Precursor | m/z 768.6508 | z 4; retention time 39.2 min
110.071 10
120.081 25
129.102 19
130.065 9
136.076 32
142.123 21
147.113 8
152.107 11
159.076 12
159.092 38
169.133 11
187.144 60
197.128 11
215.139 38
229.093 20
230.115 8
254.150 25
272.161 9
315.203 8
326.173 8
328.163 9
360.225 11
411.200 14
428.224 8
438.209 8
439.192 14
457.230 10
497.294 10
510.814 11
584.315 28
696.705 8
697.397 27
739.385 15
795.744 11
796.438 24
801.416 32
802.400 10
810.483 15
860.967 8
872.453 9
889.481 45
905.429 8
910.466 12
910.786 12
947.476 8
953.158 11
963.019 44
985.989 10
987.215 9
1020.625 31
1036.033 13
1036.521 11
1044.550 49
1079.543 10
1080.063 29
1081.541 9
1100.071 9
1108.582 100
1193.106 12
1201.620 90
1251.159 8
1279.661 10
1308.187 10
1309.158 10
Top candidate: LTGANGGVWGAYFGEHRFMPLLLSHNVK [0.99]
Modified residues: none | Calculated monoisotopic mass: 3070.5600 Da | Precursor error: +4.6 ppm | Matched intensity: 81% | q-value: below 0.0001 | Taxon: Akkermansia muciniphila | Neutral mass: 3070.574 Da | Order not shown by the fragments: L1-T2, H16-M19, P20-L21, S24-H25, N26-V27
Labelled peaks: y1 = 147.113, y3 = 360.225, y5 = 584.315, y6 = 697.397, y7 = 810.483, y9 = 1020.625, y9^2 = 510.814, y13^2 = 796.438, y14^2 = 860.967, y15^2 = 889.481, y16^2 = 963.019, y17^2 = 1044.550, y17^3 = 696.705, y18^2 = 1080.063, y19^2 = 1108.582, y19^3 = 739.385, y20^2 = 1201.620, y20^3 = 801.416, y21^2 = 1251.159, y22^2 = 1279.661, y23^2 = 1308.187, y23^3 = 872.453, y24^3 = 910.466, y26^3 = 953.158, b2 = 215.139, b3 = 272.161, y1-18 = 129.102, y17-17^2 = 1036.033, y19-17^2 = 1100.071, y20-17^2 = 1193.106, b2-18 = 197.128, b3-18 = 254.150, a2 = 187.144, int(TG) = 159.076, int(NGG) = 229.093, int(TGA) = 230.115, int(NGGV) = 328.163, int(SHNV) = 438.209, imm H = 110.071, imm F = 120.081, imm Y = 136.076, imm W = 159.092

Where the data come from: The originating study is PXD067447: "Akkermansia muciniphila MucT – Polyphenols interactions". organism=Akkermansia muciniphila ATCC BAA-835. Recorded for this sample: strain: MucT (ATCC BAA-835); material: cells; medium: basal medium; treatment: vehicle control; time: 21 h. Proteins were cut into peptides with trypsin. Peptides were fragmented with HCD and the spectra were recorded on Orbitrap Exploris 480.